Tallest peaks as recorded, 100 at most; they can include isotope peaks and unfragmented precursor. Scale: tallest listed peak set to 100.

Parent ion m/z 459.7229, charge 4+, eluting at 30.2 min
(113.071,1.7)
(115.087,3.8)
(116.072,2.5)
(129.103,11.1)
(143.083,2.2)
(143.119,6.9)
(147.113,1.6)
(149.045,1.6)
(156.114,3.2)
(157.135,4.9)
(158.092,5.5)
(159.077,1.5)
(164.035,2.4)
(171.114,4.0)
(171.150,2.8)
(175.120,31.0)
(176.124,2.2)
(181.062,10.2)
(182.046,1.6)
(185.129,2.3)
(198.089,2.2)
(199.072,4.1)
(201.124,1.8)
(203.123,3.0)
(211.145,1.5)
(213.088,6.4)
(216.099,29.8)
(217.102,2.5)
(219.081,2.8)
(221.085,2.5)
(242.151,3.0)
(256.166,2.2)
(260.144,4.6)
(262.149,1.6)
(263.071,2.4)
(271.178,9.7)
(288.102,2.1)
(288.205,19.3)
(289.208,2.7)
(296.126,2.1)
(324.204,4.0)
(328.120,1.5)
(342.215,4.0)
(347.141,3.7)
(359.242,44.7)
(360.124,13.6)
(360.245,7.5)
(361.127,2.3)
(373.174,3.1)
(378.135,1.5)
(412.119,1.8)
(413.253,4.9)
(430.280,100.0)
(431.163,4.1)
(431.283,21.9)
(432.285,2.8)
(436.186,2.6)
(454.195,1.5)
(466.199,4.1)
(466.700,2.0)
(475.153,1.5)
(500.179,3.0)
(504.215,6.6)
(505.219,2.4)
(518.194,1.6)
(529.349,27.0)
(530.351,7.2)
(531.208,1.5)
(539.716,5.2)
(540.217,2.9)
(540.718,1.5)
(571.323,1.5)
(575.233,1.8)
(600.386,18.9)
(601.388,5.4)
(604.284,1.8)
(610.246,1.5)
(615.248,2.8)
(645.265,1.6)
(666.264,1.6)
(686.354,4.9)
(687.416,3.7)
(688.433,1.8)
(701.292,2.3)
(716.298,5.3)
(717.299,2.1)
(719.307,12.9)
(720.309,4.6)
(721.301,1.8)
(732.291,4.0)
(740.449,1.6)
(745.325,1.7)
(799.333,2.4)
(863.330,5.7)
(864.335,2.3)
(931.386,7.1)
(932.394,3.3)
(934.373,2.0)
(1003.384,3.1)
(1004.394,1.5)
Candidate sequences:
1) SQMKEDPDM[+15.9949]ASAVAAIR (prob. 99%)
PTMs: oxidation on M9 | Molecular formula: C74H126N22O28S2 | Monoisotopic mass: 1834.8553 Da | Intensity explained: 81% | Cleavages seen: 13 of 16 | Source protein: Translation initiation factor eIF2B subunit alpha (EIF2B1, Q14232) | Organism: Homo sapiens | Observed mass: 1834.862 Da
Assigned peaks: 175.120 [y1], 288.205 [y2], 359.242 [y3], 430.280 [y4], 529.349 [y5], 600.386 [y6], 687.416 [y7], 216.099 [b2], 347.141 [b3], 604.284 [b5], 719.307 [b6], 931.386 [b8], 466.199 [b8++], 539.716 [b9++], 575.233 [b10++], 158.092 [y1-NH3], 271.178 [y2-NH3], 342.215 [y3-NH3], 413.253 [y4-NH3], 740.449 [y8-H2O], 198.089 [b2-H2O], 199.072 [b2-NH3], 701.292 [b6-H2O], 799.333 [b7-NH3], 645.265 [b12-H2O++], 115.087 [internal AA-CO], 143.083 [internal AA], 143.119 [internal AV-CO], 157.135 [internal AI-CO], 159.077 [internal AS], 171.114 [internal AV], 185.129 [internal AI], 213.088 [internal DP], 219.081 [internal M[+15.9949]A], 242.151 [internal AVA], 256.166 [internal AAI], 260.144 [internal MK], 263.071 [internal DM[+15.9949]], 360.124 [internal PDM[+15.9949]], 373.174 [internal KED], 431.163 [internal PDM[+15.9949]A], 475.153 [internal DPDM[+15.9949]], 504.215 [internal MKED], 518.194 [internal PDM[+15.9949]AS], 176.124 [y1 isotope], 217.102 [b2 isotope], 289.208 [y2 isotope], 360.245 [y3 isotope], 361.127 [internal PDM[+15.9949] isotope], 431.283 [y4 isotope], 432.285 [y4 2nd isotope], 466.700 [b8++ isotope], 505.219 [internal MKED isotope], 530.351 [y5 isotope], 540.217 [b9++ isotope], 540.718 [b9++ 2nd isotope], 601.388 [y6 isotope], 720.309 [b6 isotope], 932.394 [b8 isotope]

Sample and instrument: Species: Homo sapiens. Digest: trypsin. The fragmentation method was HCD.